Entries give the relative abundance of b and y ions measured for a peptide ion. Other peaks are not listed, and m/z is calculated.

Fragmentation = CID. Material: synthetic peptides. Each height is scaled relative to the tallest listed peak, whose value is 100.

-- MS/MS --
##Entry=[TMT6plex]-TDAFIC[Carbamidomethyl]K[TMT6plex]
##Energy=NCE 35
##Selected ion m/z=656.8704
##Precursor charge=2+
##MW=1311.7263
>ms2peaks
- 331.218 <10.0> <b1>
- 376.276 <17.0> <y1>
- 446.245 <100.0> <b2>
- 517.282 <27.0> <b3>
- 536.306 <44.0> <y2>
- 649.390 <25.0> <y3>
- 664.350 <29.0> <b4>
- 777.434 <26.0> <b5>
- 796.459 <28.0> <y4>
- 867.496 <93.0> <y5>
- 937.465 <10.0> <b6>
- 982.523 <22.0> <y6>

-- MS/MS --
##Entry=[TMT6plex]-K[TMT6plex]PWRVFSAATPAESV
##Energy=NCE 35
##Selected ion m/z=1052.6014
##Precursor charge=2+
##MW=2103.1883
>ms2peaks
- 502.251 <15.0> <y5>
- 587.428 <30.0> <b1>
- 603.298 <4.0> <y6>
- 680.419 <8.0> <b7^2+>
- 684.481 <2.0> <b2>
- 715.937 <13.0> <b8^2+>
- 745.373 <1.0> <y8>
- 751.456 <25.0> <b9^2+>
- 759.391 <1.0> <y14^2+>
- 801.980 <47.0> <b10^2+>
- 832.405 <1.0> <y9>
- 850.506 <4.0> <b11^2+>
- 870.560 <3.0> <b3>
- 886.025 <31.0> <b12^2+>
- 950.546 <100.0> <b13^2+>
- 979.473 <4.0> <y10>
- 994.062 <23.0> <b14^2+>
- 1026.661 <4.0> <b4>
- 1125.730 <4.0> <b5>
- 1234.643 <3.0> <y12>
- 1272.798 <7.0> <b6>
- 1359.830 <2.0> <b7>
- 1420.722 <1.0> <y13>
- 1430.867 <8.0> <b8>
- 1501.904 <11.0> <b9>
- 1517.775 <42.0> <y14>
- 1602.952 <28.0> <b10>

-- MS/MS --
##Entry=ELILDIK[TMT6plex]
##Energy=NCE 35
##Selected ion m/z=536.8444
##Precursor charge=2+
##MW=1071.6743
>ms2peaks
- 243.134 <15.0> <b2>
- 356.218 <28.0> <b3>
- 359.239 <4.0> <y4^2+>
- 376.276 <100.0> <y1>
- 415.781 <23.0> <y5^2+>
- 469.302 <19.0> <b4>
- 472.323 <7.0> <y6^2+>
- 489.360 <47.0> <y2>
- 584.329 <21.0> <b5>
- 604.387 <55.0> <y3>
- 697.413 <32.0> <b6>
- 717.471 <54.0> <y4>
- 830.555 <10.0> <y5>

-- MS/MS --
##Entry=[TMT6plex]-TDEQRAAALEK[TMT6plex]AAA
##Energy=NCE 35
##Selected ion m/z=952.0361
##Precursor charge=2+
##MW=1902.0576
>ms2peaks
- 331.218 <2.2> <b1>
- 446.245 <20.0> <b2>
- 451.779 <1.1> <y7^2+>
- 487.298 <3.3> <y8^2+>
- 501.264 <2.2> <b7^2+>
- 536.783 <2.2> <b8^2+>
- 575.287 <12.2> <b3>
- 589.387 <27.8> <y4>
- 593.325 <3.3> <b9^2+>
- 600.867 <4.4> <y10^2+>
- 657.846 <7.8> <b10^2+>
- 664.896 <42.2> <y11^2+>
- 703.346 <2.2> <b4>
- 718.430 <11.1> <y5>
- 729.417 <94.4> <y12^2+>
- 786.931 <11.1> <y13^2+>
- 831.514 <11.1> <y6>
- 836.475 <66.7> <b11^2+>
- 859.447 <10.0> <b5>
- 871.994 <78.9> <b12^2+>
- 902.551 <18.9> <y7>
- 907.512 <100.0> <b13^2+>
- 930.484 <22.2> <b6>
- 973.588 <11.1> <y8>
- 1001.521 <6.7> <b7>
- 1044.625 <25.6> <y9>
- 1072.558 <5.6> <b8>
- 1185.642 <8.9> <b9>
- 1200.726 <2.2> <y10>
- 1314.685 <24.4> <b10>
- 1328.785 <10.0> <y11>
- 1457.827 <12.2> <y12>
- 1572.854 <2.2> <y13>

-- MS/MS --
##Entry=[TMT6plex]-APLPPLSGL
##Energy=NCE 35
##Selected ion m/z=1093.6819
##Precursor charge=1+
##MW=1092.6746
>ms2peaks
- 398.260 <3.0> <b2>
- 486.292 <4.0> <y5>
- 511.344 <30.0> <b3>
- 583.345 <100.0> <y6>
- 608.397 <2.0> <b4>
- 793.482 <32.0> <y8>
- 818.534 <13.0> <b6>
- 905.566 <22.0> <b7>
- 962.587 <12.0> <b8>

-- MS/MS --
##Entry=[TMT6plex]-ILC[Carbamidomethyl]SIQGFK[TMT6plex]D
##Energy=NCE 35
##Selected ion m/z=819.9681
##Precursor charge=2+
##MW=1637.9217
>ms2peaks
- 343.254 <61.0> <b1>
- 412.229 <2.0> <y5^2+>
- 456.338 <48.0> <b2>
- 491.303 <31.0> <y2>
- 616.369 <36.0> <b3>
- 638.371 <18.0> <y3>
- 648.845 <2.0> <y9^2+>
- 695.393 <86.0> <y4>
- 703.401 <53.0> <b4>
- 753.449 <100.0> <b9^2+>
- 823.451 <11.0> <y5>
- 936.535 <26.0> <y6>
- 944.544 <55.0> <b6>
- 1001.565 <18.0> <b7>
- 1023.567 <48.0> <y7>
- 1148.634 <25.0> <b8>
- 1183.598 <57.0> <y8>
- 1296.682 <78.0> <y9>

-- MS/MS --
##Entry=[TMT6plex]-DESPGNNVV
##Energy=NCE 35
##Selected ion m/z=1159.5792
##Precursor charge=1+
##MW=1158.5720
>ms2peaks
- 345.197 <10.0> <b1>
- 474.240 <26.0> <b2>
- 561.272 <48.0> <b3>
- 599.315 <26.0> <y6>
- 658.325 <2.0> <b4>
- 686.347 <6.0> <y7>
- 715.346 <6.0> <b5>
- 815.389 <1.0> <y8>
- 829.389 <31.0> <b6>
- 943.432 <87.0> <b7>
- 1042.500 <100.0> <b8>

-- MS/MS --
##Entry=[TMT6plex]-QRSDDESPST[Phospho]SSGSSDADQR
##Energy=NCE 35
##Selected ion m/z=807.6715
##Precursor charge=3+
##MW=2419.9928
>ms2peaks
- 257.669 <2.0> <b2^2+>
- 301.185 <1.0> <b3^2+>
- 303.178 <68.0> <y2>
- 358.698 <23.0> <b4^2+>
- 416.212 <55.0> <b5^2+>
- 480.733 <19.0> <b6^2+>
- 489.242 <19.0> <y4>
- 514.330 <1.0> <b2>
- 524.249 <24.0> <b7^2+>
- 572.775 <8.0> <b8^2+>
- 601.362 <1.0> <b3>
- 604.269 <3.0> <y5>
- 616.291 <7.0> <b9^2+>
- 687.762 <7.0> <y13^2+>
- 691.301 <5.0> <y6>
- 706.798 <3.0> <b10^2+>
- 716.389 <6.0> <b4>
- 731.278 <2.0> <y14^2+>
- 750.314 <4.0> <b11^2+>
- 778.333 <8.0> <y7>
- 793.830 <4.0> <b12^2+>
- 795.799 <17.0> <y15^2+>
- 831.416 <9.0> <b5>
- 835.354 <12.0> <y8>
- 865.857 <1.0> <b14^2+>
- 909.373 <21.0> <b15^2+>
- 922.386 <12.0> <y9>
- 960.458 <4.0> <b6>
- 966.887 <25.0> <b16^2+>
- 1002.405 <85.0> <b17^2+>
- 1009.418 <38.0> <y10>
- 1032.393 <2.0> <y19^2+>
- 1047.490 <7.0> <b7>
- 1059.919 <100.0> <b18^2+>
- 1123.948 <5.0> <b19^2+>
- 1231.575 <2.0> <b9>
- 1374.517 <5.0> <y13>
- 1461.549 <4.0> <y14>
- 1590.592 <1.0> <y15>
- 1705.619 <2.0> <y16>

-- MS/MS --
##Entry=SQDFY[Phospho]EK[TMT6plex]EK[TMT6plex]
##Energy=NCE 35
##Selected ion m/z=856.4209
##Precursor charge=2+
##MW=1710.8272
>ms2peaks
- 331.125 <2.0> <b3>
- 376.276 <17.0> <y1>
- 478.193 <2.0> <b4>
- 496.313 <5.0> <y4^2+>
- 505.318 <7.0> <y2>
- 617.828 <6.0> <y5^2+>
- 668.787 <1.0> <b8^2+>
- 691.362 <100.0> <y6^2+>
- 721.223 <1.0> <b5>
- 748.876 <60.0> <y7^2+>
- 812.905 <5.0> <y8^2+>
- 862.576 <4.0> <y3>
- 991.619 <6.0> <y4>
- 1207.523 <3.0> <b7>
- 1234.648 <2.0> <y5>
- 1336.566 <11.0> <b8>
- 1496.744 <1.0> <y7>

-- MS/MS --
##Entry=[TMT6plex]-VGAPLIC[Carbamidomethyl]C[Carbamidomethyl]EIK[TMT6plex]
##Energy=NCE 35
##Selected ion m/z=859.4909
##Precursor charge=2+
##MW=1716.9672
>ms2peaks
- 329.239 <18.0> <b1>
- 376.276 <26.0> <y1>
- 386.260 <25.0> <b2>
- 457.297 <52.0> <b3>
- 489.360 <18.0> <y2>
- 554.350 <3.0> <b4>
- 618.402 <6.0> <y3>
- 631.346 <10.0> <y8^2+>
- 666.865 <2.0> <y9^2+>
- 667.434 <25.0> <b5>
- 778.433 <12.0> <y4>
- 780.518 <29.0> <b6>
- 938.464 <38.0> <y5>
- 940.549 <8.0> <b7>
- 1051.548 <20.0> <y6>
- 1100.579 <3.0> <b8>
- 1164.632 <4.0> <y7>
- 1229.622 <21.0> <b9>
- 1261.685 <100.0> <y8>
- 1332.722 <9.0> <y9>
- 1342.706 <21.0> <b10>
- 1389.743 <45.0> <y10>

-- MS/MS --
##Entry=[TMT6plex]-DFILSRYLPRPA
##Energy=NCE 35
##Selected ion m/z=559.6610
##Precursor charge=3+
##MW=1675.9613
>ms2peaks
- 187.108 <12.9> <y2>
- 345.197 <24.2> <b1>
- 440.262 <25.8> <y4>
- 480.275 <4.8> <y8^2+>
- 481.287 <38.7> <b6^2+>
- 492.266 <25.8> <b2>
- 536.817 <14.5> <y9^2+>
- 553.346 <45.2> <y5>
- 562.819 <8.1> <b7^2+>
- 593.359 <8.1> <y10^2+>
- 605.350 <48.4> <b3>
- 619.361 <33.9> <b8^2+>
- 666.893 <100.0> <y11^2+>
- 667.887 <17.7> <b9^2+>
- 716.409 <30.6> <y6>
- 718.434 <27.4> <b4>
- 745.938 <9.7> <b10^2+>
- 805.466 <6.5> <b5>
- 959.542 <3.2> <y8>
- 961.567 <1.6> <b6>
- 1124.630 <1.6> <b7>

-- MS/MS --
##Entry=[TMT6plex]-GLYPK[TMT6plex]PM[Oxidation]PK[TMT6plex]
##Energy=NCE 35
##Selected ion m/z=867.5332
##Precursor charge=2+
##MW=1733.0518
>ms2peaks
- 287.192 <9.0> <b1>
- 359.212 <3.0> <y4^2+>
- 376.276 <27.0> <y1>
- 400.276 <34.0> <b2>
- 473.328 <45.0> <y2>
- 509.328 <5.0> <b5^2+>
- 537.841 <3.0> <y5^2+>
- 563.339 <100.0> <b3>
- 586.367 <50.0> <y6^2+>
- 620.364 <7.0> <y3>
- 631.373 <7.0> <b7^2+>
- 660.392 <3.0> <b4>
- 667.899 <29.0> <y7^2+>
- 679.899 <16.0> <b8^2+>
- 717.417 <64.0> <y4>
- 724.441 <9.0> <y8^2+>
- 1017.650 <68.0> <b5>
- 1074.675 <3.0> <y5>
- 1114.703 <3.0> <b6>
- 1171.727 <83.0> <y6>
- 1261.738 <21.0> <b7>
- 1334.791 <15.0> <y7>
- 1358.791 <8.0> <b8>
- 1447.875 <2.0> <y8>

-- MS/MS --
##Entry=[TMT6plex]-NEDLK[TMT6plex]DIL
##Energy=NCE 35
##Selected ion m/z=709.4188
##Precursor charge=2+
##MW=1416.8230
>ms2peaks
- 344.213 <2.0> <b1>
- 473.256 <5.0> <b2>
- 529.816 <8.0> <b5^2+>
- 537.816 <2.0> <y7^2+>
- 587.329 <100.0> <b6^2+>
- 588.283 <28.0> <b3>
- 643.871 <45.0> <b7^2+>
- 701.367 <7.0> <b4>
- 717.471 <3.0> <y4>
- 830.555 <20.0> <y5>
- 945.582 <4.0> <y6>
- 1074.624 <2.0> <y7>